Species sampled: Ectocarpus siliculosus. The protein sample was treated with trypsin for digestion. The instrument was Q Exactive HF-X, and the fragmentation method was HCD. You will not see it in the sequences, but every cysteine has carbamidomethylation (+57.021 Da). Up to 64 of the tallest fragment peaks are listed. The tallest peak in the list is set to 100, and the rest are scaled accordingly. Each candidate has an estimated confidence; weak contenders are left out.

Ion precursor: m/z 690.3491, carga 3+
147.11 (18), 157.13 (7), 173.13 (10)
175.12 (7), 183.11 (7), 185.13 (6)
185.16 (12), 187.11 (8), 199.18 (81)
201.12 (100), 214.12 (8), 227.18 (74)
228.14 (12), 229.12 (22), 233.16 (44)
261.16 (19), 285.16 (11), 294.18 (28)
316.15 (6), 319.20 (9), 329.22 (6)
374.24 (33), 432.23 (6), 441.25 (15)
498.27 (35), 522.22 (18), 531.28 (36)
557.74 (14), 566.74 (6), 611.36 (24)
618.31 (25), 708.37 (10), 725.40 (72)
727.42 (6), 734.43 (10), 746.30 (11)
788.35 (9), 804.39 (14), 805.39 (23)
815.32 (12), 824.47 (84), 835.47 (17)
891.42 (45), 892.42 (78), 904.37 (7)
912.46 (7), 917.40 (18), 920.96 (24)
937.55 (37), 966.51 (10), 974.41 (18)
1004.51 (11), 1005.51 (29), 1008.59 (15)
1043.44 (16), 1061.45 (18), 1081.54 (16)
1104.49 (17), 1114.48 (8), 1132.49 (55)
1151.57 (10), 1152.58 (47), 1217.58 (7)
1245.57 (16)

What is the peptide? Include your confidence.
DLSNRDSEGSALVNLGFFK - 0.99

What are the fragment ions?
[(147.11, "y1+"), (157.13, "int. AL-CO"), (185.13, "int. AL"), (201.12, "a2+"), (214.12, "int. VN"), (228.14, "int. NL"), (229.12, "b2+"), (285.16, "int. NLG"), (294.18, "y2+"), (316.15, "b3+"), (441.25, "y3+"), (498.27, "y4+"), (522.22, "b10-H2O++"), (557.74, "b11-H2O++"), (566.74, "b11++"), (611.36, "y5+"), (708.37, "y6-NH3+"), (725.40, "y6+"), (788.35, "b7+"), (824.47, "y7+"), (912.46, "y17-NH3++"), (917.40, "b8+"), (920.96, "y17++"), (937.55, "y8+"), (974.41, "b9+"), (1008.59, "y9+"), (1043.44, "b10-H2O+"), (1061.45, "b10+"), (1104.49, "a11+"), (1114.48, "b11-H2O+"), (1132.49, "b11+"), (1217.58, "a12+"), (1245.57, "b12+")]
Apparently also in the isolation window: LIFISWSPDTAK (2+), giving b2+ 227.18, y3+ 319.20, b3+ 374.24, y6+ 618.31, y7+ 804.39, y8+ 891.42, y9+ 1004.51, y10+ 1151.57